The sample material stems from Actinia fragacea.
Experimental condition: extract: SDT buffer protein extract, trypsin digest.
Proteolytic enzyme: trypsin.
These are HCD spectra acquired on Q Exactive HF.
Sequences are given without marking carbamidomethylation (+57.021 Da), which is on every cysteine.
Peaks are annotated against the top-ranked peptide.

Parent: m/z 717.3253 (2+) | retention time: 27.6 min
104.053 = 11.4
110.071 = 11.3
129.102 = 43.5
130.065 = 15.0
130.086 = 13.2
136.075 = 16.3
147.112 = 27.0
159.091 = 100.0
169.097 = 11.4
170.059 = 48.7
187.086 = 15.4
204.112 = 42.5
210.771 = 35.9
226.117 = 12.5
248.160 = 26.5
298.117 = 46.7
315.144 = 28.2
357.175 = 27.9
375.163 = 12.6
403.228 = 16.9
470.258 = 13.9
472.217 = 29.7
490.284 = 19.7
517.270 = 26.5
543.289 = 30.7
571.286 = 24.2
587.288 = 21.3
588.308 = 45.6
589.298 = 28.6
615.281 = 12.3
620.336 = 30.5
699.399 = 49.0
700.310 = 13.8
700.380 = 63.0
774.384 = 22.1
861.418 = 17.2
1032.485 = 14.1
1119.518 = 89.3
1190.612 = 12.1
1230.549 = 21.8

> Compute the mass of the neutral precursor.
It is 1432.636 Da, since (m/z − 1.00728) × 2 gives that value.

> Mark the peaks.
y1 +K	147.112
y4 +AGQ	403.228
y5 +N	517.270
y6 +A	588.308
y7 +W	774.384
y8 +S	861.418
y10 +GN	1032.485
y11 +S	1119.518
b2 +WQ	315.144
y1-H2O	129.102
y1-NH3	130.086
y6-NH3	571.286
y12-NH3	1230.549
y12-H2O^2	615.281
b2-NH3	298.117
Imm-W	159.091

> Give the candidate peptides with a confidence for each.
WQSGNSWANAGQK [90%]

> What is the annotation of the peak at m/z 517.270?
m/z 517.270 is labelled y5, which refers to the last 5 residues (NAGQK), charge 1+.